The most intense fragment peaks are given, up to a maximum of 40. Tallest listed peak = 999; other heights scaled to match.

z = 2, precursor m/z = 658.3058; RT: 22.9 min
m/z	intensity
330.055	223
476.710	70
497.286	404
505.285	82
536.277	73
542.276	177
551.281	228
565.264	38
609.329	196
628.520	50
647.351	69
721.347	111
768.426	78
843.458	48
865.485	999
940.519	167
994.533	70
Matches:
* GS[+79.9663]PEPSALPPQR - 0.90
Mods: phosphorylation on S2 | Chemical formula: C53H87N16O21P | Monoisotopic mass: 1314.5969 Da | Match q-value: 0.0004 | Species: Homo sapiens
Matched peaks: 497.286 = y4, 609.329 = prec-H3PO4^2, 721.347 = b8-H3PO4, 768.426 = y7, 865.485 = y8, 994.533 = y9

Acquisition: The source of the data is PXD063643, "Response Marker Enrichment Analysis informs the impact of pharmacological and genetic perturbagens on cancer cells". The sample under study is from Homo sapiens. Sample details: strain: P31/FUJ; material: acute myeloid leukaemia cell line cells; health: acute myeloid leukaemia; treatment: cytarabine; dose: 2 µM; time: 2 h; extract: phosphopeptide enrichment (TiO2). Enzyme used for proteolysis: trypsin. Spectra were acquired on Q Exactive.